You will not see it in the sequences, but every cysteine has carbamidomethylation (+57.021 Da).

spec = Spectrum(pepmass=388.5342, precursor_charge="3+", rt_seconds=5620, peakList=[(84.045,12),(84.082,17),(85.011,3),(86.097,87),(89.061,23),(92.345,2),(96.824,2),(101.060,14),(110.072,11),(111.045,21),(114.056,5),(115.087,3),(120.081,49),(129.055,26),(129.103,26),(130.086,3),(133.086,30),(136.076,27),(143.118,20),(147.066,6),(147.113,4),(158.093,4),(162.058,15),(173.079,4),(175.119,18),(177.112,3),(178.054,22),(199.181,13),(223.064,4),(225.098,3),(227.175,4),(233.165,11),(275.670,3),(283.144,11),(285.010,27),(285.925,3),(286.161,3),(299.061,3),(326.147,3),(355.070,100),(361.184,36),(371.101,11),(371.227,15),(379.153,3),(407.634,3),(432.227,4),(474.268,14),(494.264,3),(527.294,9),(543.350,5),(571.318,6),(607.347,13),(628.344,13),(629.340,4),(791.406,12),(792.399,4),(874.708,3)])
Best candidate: (+42.01)-M(+15.99)KFQPLGER, good
Molecular formula: C51H82N14O15S
Mass error: +0.2 ppm
Share of listed intensity explained: 33%
Bond coverage: 4 of 8
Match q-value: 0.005
Protein match: Co-chaperonin GroES (groES, P0A0R3)
Position in protein: 1-9
Taxon: Helicobacter pylori
Order taken from the database: M1-Q4, G7-E8
Fragment ions: 84.05 immonium E-H2O, 84.08 immonium K-NH3, 86.10 immonium L/I, 120.08 immonium F, 158.09 y1-NH3, 162.06 a1, 175.12 y1, 286.16 y5++, 361.18 y3, 474.27 y4, 571.32 y5

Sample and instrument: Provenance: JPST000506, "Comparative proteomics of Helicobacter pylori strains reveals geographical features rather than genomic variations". Recorded for this sample: organism: Helicobacter pylori. The protease here was trypsin.